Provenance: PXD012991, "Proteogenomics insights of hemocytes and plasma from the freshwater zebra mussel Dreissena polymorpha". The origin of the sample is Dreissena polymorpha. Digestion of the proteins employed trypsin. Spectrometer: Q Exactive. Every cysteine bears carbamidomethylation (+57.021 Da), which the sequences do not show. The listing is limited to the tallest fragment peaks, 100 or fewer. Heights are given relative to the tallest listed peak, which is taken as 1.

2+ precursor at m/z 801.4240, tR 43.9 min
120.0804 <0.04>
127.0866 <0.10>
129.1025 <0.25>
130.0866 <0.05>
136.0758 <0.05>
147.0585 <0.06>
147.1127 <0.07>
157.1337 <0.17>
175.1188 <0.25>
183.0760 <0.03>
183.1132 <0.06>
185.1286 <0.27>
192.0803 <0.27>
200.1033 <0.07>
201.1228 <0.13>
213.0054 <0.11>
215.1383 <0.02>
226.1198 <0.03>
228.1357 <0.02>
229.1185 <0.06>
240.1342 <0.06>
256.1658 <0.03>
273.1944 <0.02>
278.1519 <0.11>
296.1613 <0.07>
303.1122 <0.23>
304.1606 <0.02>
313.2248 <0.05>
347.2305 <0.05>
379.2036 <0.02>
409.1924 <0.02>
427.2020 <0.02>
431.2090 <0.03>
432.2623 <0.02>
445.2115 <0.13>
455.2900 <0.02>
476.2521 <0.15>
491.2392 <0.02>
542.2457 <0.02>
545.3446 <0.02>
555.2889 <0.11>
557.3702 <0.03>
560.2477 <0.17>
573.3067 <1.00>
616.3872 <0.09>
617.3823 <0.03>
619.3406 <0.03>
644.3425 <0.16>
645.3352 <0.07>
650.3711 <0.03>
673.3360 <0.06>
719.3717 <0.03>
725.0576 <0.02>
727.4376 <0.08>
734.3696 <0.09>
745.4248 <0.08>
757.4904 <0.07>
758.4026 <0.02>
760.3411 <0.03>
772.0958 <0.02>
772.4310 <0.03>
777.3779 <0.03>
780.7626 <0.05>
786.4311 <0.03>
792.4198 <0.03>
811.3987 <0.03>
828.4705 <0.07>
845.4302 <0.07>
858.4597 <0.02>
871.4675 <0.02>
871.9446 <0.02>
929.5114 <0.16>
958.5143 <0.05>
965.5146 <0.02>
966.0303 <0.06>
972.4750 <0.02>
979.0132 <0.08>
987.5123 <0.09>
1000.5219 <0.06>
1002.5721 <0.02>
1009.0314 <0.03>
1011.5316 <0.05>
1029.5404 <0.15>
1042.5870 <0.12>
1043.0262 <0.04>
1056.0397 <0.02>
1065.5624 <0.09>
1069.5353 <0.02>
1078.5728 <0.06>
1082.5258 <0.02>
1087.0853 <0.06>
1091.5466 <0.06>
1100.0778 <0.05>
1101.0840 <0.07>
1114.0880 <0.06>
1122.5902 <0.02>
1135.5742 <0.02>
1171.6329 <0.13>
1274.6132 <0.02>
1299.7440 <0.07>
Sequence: [Carbamyl]-MQKEITALAPPTMK - 85% / none of these - 15%
Formula: C69H120N18O21S2
Theoretical neutral mass: 1600.8317 Da
Mass error: +1.1 ppm
Share of listed intensity explained: 54%
Bond coverage: 12 of 13
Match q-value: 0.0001
Stretches of unproven order: M1-Q2
Fragment ions:
| m/z | ion |
|---|---|
| 573.3067 | y5 |
| 185.1286 | internal-AL |
| 129.1025 | y1-18 |
| 303.1122 | b2 |
| 560.2477 | b4 |
| 157.1337 | internal-AL-28 |
| 929.5114 | y9 |
| 644.3425 | y6 |
| 1029.5404 | b9 |
| 476.2521 | y4 |
| 1171.6329 | y11 |
| 1042.5870 | y10 |
| 555.2889 | y5-18 |
| 278.1519 | y2 |
| 1299.7440 | y12 |
| 296.1613 | internal-PPT |
| 147.1127 | y1 |
| 828.4705 | y8 |
| 845.4302 | b7 |
| 645.3352 | a5 |
| 673.3360 | b5 |
| 147.0585 | a1 |
| 130.0866 | y1-17 |
| 1011.5316 | b9-18 |
| 958.5143 | b8 |
| 431.2090 | b3 |
| 650.3711 | y12^2+ |
| 792.4198 | precursor-18^2+ |
| 256.1658 | internal-ALA |
| 719.3717 | b13-18^2+ |
| 379.2036 | y3 |
| 427.2020 | internal-PPTM |
| 215.1383 | internal-IT |
| 542.2457 | b4-18 |